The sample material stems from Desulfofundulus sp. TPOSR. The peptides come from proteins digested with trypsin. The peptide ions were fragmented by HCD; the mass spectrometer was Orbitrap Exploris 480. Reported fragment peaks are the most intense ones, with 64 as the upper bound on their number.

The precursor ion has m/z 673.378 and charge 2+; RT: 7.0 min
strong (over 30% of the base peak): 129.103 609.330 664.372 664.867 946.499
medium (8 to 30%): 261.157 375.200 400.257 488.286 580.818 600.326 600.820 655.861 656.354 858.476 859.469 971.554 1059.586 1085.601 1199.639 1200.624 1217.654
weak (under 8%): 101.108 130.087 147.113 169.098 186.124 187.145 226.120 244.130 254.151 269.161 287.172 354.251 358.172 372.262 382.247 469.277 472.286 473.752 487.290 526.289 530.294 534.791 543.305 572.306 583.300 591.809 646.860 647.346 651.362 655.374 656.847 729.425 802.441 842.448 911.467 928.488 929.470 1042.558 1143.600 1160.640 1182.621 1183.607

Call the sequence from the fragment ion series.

The precursor has m/z 673.378 and charge 2+, which gives a neutral mass of 1344.741 Da.

y ladder, starting at 19.018 for water plus a proton, read from the C-terminus:
y1 147.113: +128.095 = K
y2 261.157: +114.044 = N
y3 375.200: +114.043 = N
y4 488.286: +113.086 = L/I
y ion 802.441: +314.155 = a gap, perhaps K + W, or Q + W
y ion 859.469: +57.028 = G
y ion 946.499: +87.030 = S
y ion 1059.586: +113.087 = L/I
y ion 1160.640: +101.054 = T
y ion 1217.654: +57.014 = G
Last y ion to MH+: 128.09 = K

b series, read from the N-terminus, starting from a proton (1.007):
b2 186.124: +185.117 = a gap, perhaps G + K
b3 287.172: +101.048 = T
b4 400.257: +113.085 = L/I
b5 487.290: +87.033 = S
b ion 729.425: +242.135 = a gap, perhaps E + L/I, or K + N
b ion 858.476: +129.051 = E
b ion 971.554: +113.078 = L/I
b ion 1085.601: +114.047 = N
b ion 1199.639: +114.038 = N
Last b ion to MH+ minus water: 128.10 = K

The complement of y 802.441 lies 185.11 from b 729.425: a gap, perhaps G + K

Partial sequence: KGTLSG{185.11}ELNNK. Leu and Ile weigh the same, so both are written L.

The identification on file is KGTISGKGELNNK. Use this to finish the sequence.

- KG: calculated 185.116, observed 185.11
Total: 1344.736 Da calculated, 1344.741 Da from the precursor.

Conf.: confident
Marked peaks:
101.108,a1
129.103,y1-H2O
130.087,y1-NH3
147.113,y1
169.098,b2-NH3
186.124,b2
244.130,y2-NH3
261.157,y2
269.161,b3-H2O
287.172,b3
358.172,y3-NH3
372.262,a4
375.200,y3
382.247,b4-H2O
400.257,b4
469.277,b5-H2O
473.752,y9++
487.290,b5
488.286,y4
530.294,y10++
534.791,b11-NH3++
543.305,b11++
572.306,y11-NH3++
580.818,y11++
591.809,b12-NH3++
600.326,b12++
600.820,y12-NH3++
609.330,y12++
655.374,b7-NH3
664.372,precursor-H2O++
664.867,precursor-NH3++
729.425,b8
802.441,y7
842.448,y8-NH3
858.476,b9
859.469,y8
928.488,y9-H2O
929.470,y9-NH3
946.499,y9
971.554,b10
1042.558,y10-NH3
1059.586,y10
1085.601,b11
1143.600,y11-NH3
1160.640,y11
1182.621,b12-NH3
1199.639,b12
1200.624,y12-NH3
1217.654,y12